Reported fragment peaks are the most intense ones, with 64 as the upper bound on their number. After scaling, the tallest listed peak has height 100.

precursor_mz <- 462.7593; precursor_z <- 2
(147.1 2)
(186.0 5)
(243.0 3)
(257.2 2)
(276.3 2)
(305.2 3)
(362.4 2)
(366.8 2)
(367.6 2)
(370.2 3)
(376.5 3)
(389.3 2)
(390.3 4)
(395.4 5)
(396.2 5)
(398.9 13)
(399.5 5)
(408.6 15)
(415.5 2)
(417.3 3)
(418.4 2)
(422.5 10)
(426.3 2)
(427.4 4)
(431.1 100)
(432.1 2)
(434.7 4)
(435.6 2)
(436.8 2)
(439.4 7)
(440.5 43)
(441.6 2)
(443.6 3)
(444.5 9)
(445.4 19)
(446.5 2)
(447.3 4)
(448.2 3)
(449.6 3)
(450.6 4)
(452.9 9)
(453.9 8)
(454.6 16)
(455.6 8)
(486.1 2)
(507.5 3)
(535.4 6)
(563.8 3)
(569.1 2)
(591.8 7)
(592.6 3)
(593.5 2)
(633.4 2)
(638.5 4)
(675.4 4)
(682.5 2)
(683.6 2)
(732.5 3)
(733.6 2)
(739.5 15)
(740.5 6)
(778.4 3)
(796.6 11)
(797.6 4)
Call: (cam)-AGGFLM(ox)KK (fair, 65%)
Fragment annotation: 422.5 y3 | 535.4 y4 | 682.5 y5 | 739.5 y6 | 796.6 y7 | 398.9 y7^2+ | 390.3 b4 | 740.5 y6 isotope | 797.6 y7 isotope

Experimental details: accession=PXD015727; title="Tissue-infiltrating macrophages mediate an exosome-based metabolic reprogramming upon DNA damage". Biological source: Mus musculus. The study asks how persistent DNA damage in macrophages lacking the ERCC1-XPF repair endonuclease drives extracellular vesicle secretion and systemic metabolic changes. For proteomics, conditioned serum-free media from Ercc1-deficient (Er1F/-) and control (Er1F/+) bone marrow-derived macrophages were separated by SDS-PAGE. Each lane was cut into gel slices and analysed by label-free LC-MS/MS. The digest was prepared with trypsin. Run on LTQ Orbitrap. Fragment masses are of low resolution, good to about 0.5 m/z.